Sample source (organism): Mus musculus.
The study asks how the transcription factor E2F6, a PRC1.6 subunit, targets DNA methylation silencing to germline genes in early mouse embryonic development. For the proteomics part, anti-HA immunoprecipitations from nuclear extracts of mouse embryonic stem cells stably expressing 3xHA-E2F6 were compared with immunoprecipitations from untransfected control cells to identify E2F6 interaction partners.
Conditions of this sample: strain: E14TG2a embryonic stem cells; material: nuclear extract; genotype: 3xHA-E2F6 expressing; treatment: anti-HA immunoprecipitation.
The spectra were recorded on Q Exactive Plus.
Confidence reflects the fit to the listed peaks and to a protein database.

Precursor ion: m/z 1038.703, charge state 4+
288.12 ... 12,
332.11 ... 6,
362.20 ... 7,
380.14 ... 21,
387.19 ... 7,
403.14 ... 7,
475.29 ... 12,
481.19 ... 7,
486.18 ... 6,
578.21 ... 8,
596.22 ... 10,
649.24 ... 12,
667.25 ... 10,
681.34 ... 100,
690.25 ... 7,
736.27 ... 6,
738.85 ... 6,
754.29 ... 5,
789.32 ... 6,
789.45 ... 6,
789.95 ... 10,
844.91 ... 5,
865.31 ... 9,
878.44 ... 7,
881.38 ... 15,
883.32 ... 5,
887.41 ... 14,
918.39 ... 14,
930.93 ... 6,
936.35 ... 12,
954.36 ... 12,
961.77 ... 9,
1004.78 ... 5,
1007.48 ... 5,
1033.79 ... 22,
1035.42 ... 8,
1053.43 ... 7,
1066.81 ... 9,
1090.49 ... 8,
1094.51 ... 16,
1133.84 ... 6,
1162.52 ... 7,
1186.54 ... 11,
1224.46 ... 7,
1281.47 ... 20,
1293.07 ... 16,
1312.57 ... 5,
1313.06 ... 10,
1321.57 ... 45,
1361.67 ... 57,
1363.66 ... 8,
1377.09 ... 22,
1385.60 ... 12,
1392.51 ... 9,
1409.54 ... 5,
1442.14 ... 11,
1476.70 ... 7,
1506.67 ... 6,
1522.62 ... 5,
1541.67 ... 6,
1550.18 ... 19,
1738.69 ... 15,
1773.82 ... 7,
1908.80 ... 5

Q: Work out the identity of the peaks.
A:
| m/z | ion |
|---|---|
| 681.34 | y12^2 |
| 1361.67 | y12 |
| 1321.57 | y24^2 |
| 1033.79 | y28^3 |
| 1377.09 | y25-NH3^2 |
| 380.14 | b3 |
| 1550.18 | y28^2 |
| 1293.07 | y23^2 |
| 1094.51 | y9 |
| 881.38 | y24^3 |
| 887.41 | y16^2 |
| 288.12 | internal TDA |
| 475.29 | y4 |
| 649.24 | b6-H2O |
| 954.36 | b9 |
| 936.35 | b9-H2O |
| 1385.60 | y25^2 |
| 1442.14 | y26^2 |
| 596.22 | b5 |
| 667.25 | b6 |
| 1313.06 | y24-NH3^2 |
| 865.31 | b8-H2O |
| 961.77 | y26^3 |
| 1066.81 | y29^3 |
| 1035.42 | b10-H2O |
| 578.21 | b5-H2O |
| 1090.49 | y30^3 |
| 403.14 | internal DTDA |
| 1162.52 | y32^3 |
| 481.19 | b4 |
| 387.19 | internal SEAV |
| 362.20 | y3 |
| 1773.82 | y16 |
| 1053.43 | b10 |
| 1476.70 | y13 |
| 878.44 | y7 |
| 738.85 | y13^2 |
| 1506.67 | y27^2 |
| 930.93 | y17^2 |
| 736.27 | b7-H2O |
| 332.11 | internal DTD |
| 1541.67 | y28-NH3^2 |
| 883.32 | b8 |
| 1007.48 | y8 |
| 1004.78 | y27^3 |
| 754.29 | b7 |
| 1312.57 | y24-H2O^2 |

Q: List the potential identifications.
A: TYDTDASEAVSEIQGPC(cam)SENHSPAEDPGLSEC(cam)KDISQK
Conf.: 0.99
Close rivals: n/a

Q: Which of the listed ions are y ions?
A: y3, y4, y7, y8, y9, y12, y13, y16, y17, y23, y24, y25, y26, y27, y28, y29, y30 and y32.

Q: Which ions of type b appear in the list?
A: b3, b4, b5, b6, b7, b8, b9 and b10.

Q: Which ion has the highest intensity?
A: The signal at m/z 681.34 corresponds to y12^2, namely the last 12 residues (PGLSECKDISQK), charge 2+.

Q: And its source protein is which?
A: Telomere-associated protein RIF1 (Rif1, Q6PR54), residues 1807 to 1844.